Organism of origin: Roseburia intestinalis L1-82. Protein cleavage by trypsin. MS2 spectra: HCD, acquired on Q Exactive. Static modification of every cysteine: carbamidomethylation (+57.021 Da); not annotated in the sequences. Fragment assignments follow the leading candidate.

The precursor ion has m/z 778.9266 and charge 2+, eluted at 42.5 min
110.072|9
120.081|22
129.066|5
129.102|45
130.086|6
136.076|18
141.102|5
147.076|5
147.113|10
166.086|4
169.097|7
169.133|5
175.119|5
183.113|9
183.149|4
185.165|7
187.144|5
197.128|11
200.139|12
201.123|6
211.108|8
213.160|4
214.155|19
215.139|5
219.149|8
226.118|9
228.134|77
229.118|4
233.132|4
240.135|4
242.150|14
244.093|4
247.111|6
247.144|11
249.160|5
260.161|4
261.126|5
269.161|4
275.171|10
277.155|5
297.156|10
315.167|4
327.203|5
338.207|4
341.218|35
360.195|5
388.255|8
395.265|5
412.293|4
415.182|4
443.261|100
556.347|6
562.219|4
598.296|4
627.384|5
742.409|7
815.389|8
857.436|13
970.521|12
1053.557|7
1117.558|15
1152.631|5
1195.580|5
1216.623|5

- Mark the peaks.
  y1+ +K	147.113
y3+ +GA	275.171
y5+ +PA	443.261
y6+ +I	556.347
y7+ +A	627.384
y8+ +D	742.409
y9+ +D	857.436
y10+ +L	970.521
y11+ +M[+15.9949]	1117.558
y12+ +V	1216.623
b2+ +LN	228.134
b3+ +L	341.218
y1-H2O+	129.102
y1-NH3+	130.086
y2-NH3+	201.123
y11-CH4SO+	1053.557
y12-CH4SO+	1152.631
b2-NH3+	211.108
a2+	200.139
int(AG)	129.066
int(PA-CO)	141.102
int(PA)	169.097
int(LV-CO)	185.165
int(LV)	213.160
int(PAG)	226.118
int(LD)	229.118
int(M[+15.9949]L-CO)	233.132
int(VM[+15.9949])	247.111
int(M[+15.9949]L)	261.126
int(PAGA)	297.156
int(NLV)	327.203
int(LVM[+15.9949])	360.195
int(LDDA)	415.182

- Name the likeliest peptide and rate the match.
  1) LNLVM[+15.9949]LDDAIPAGAK (0.99)